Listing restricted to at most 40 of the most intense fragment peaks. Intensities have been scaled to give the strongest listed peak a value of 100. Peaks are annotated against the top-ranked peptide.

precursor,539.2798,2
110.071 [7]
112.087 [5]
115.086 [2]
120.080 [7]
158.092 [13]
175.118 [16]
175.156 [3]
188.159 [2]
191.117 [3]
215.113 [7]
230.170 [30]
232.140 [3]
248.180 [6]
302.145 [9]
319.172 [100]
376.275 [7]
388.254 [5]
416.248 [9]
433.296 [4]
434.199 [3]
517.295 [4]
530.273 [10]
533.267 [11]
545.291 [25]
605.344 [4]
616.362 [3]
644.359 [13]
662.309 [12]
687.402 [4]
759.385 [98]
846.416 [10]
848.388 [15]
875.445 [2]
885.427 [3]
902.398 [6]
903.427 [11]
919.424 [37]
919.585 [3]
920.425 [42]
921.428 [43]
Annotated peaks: 319.172 y3, 759.385 b4, 230.170 cleaved tag, 545.291 b2, 175.118 y1, 158.092 y1-NH3, 644.359 b3, 662.309 y6, 533.267 y5, 846.416 b5, 530.273 parent-H2O^2, 416.248 b1, 302.145 y3-NH3, 215.113 y2-NH3, 112.087 Imm-R-NH3, 388.254 a1, 517.295 a2, 616.362 a3, 232.140 y2, 434.199 y4, 885.427 b6-H2O
Plausible peptides:
1. [TMT6plex]-WEVDSGR: 99%
PTMs: a TMT 6/10/11-plex tag on the N-terminus
Formula: C44[13C]4H73N12[15N]O15
Precursor mass error: -0.3 ppm
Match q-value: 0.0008
Protein's organism: Felis catus
Observed mass: 1076.545 Da

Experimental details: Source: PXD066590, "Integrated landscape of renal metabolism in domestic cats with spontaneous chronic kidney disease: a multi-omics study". Derived from Felis catus. Recorded for this sample: material: kidney cortex. Digestion was done with trypsin. Instrument | Orbitrap Fusion Lumos.